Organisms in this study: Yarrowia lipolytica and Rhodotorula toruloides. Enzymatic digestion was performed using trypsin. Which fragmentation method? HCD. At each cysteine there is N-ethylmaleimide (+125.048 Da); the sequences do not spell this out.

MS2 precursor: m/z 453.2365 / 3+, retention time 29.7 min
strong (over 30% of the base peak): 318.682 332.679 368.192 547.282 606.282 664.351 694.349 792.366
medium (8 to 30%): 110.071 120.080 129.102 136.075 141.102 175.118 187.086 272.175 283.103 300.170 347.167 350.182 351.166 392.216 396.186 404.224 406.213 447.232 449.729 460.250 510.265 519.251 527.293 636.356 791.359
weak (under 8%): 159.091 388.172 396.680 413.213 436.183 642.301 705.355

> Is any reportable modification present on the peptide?
The answer is no.

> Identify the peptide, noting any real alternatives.
1. LREQHFSLGDR, probability 0.99

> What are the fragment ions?
y5	547.282
b5	664.351
y6	694.349
b5^2	332.679
imm F	120.080
imm H	110.071
b4	527.293
p-H2O^3	447.232
y1	175.118
y4	460.250
b7^2	449.729
b4-NH3	510.265
y3	347.167
a5	636.356
b6^2	406.213

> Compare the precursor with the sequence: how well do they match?
The m/z should be 453.2372 in theory, so the error is -1.6 ppm.

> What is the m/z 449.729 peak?
m/z 449.729: b7^2, the first 7 residues (LREQHFS), charge 2+.